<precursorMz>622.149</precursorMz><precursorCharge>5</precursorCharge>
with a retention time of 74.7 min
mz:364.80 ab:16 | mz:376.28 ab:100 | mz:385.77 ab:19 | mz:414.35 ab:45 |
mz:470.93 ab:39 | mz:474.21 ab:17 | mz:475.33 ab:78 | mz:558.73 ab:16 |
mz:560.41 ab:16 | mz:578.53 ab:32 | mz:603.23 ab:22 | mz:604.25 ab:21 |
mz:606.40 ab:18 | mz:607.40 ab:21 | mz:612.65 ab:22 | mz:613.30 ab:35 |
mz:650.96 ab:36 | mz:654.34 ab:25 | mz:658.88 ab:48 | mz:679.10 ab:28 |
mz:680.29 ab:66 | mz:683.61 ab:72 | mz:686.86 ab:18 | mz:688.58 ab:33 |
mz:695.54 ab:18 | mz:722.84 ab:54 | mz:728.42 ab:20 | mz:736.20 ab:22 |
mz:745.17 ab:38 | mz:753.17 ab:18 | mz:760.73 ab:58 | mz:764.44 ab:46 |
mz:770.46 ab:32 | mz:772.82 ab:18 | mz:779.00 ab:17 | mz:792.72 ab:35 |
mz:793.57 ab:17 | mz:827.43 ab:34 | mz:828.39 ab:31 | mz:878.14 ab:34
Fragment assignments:
376.28: y1
475.33: y2
606.40: y3
603.23: y12(3+)
680.29: y15(3+)
722.84: y16(3+)
760.73: y17(3+)
728.42: b4
827.43: b5
679.10: b11(2+)
779.00: b13(2+)
Likeliest peptide: [+229.1629]-EQQIVIQSSGGLSK[+229.1629]DDIENMVK[+229.1629] selected as M+1, 0.80; else another sequence or form, 0.20
Neutral mass: 3105.709 Da (M+1 peak)

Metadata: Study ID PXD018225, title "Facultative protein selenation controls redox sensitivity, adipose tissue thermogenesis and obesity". Taxonomy: Mus musculus. Enzymatic digestion was performed using trypsin. The mass spectrometer used was LTQ Orbitrap Velos, with CID as the fragmentation method. MS2 resolution: low (0.5 m/z tolerance).